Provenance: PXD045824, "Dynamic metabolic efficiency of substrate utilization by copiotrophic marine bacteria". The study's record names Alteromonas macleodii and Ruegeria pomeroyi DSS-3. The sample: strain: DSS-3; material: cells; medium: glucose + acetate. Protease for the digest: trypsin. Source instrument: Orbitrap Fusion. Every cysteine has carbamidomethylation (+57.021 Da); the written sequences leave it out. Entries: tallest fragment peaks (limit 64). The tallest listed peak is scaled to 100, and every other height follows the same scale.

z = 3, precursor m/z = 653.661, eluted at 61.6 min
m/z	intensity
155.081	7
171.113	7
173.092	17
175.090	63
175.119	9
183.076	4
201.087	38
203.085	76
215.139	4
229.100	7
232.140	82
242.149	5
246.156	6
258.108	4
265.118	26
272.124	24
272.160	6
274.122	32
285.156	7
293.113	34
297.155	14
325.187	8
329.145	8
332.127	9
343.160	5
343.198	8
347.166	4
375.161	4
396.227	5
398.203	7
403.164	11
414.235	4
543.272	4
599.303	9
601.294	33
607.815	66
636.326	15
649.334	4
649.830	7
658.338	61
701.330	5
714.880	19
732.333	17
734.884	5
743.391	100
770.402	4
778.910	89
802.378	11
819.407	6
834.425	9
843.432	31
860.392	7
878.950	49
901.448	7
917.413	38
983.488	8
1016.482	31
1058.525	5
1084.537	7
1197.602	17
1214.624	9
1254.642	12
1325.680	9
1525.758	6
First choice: AMAEAGITPAQVTGTGRDGR
Posterior probability: 99%
Not ruled out: none close
Modified residues: none
Backbone bonds with an ion: 11 of 19
Protein: Dihydrolipoyllysine-residue succinyltransferase component of 2-oxoglutarate dehydrogenase complex (sucB, Q5LXC8)
Observed mass: 1957.961 Da
Order not fixed by the main ion series: A1-M2, P9-V12, T13-R17
Interpreted peaks:
- 175.12: y1+
- 232.14: y2+
- 347.17: y3+
- 819.41: y8+
- 1214.62: y12+
- 607.82: y12++
- 658.34: y13++
- 714.88: y14++
- 743.39: y15++
- 778.91: y16++
- 843.43: y17++
- 878.95: y18++
- 203.09: b2+
- 274.12: b3+
- 403.16: b4+
- 701.33: y7-NH3+
- 802.38: y8-NH3+
- 901.45: y9-NH3+
- 1197.60: y12-NH3+
- 599.30: y12-NH3++
- 649.33: y13-H2O++
- 649.83: y13-NH3++
- 734.88: y15-NH3++
- 770.40: y16-NH3++
- 834.43: y17-H2O++
- 175.09: a2+
- 171.11: internal-GI
- 173.09: internal-AE-CO
- 183.08: internal-AE-H2O
- 201.09: internal-AE
- 215.14: internal-IT
- 242.15: internal-AGI
- 258.11: internal-EAG
- 272.12: internal-AEA
- 272.16: internal-GIT
- 297.16: internal-PAQ
- 329.15: internal-AEAG
- 332.13: internal-MAE
- 343.20: internal-AGIT
- 396.23: internal-PAQV
- 398.20: internal-TPAQ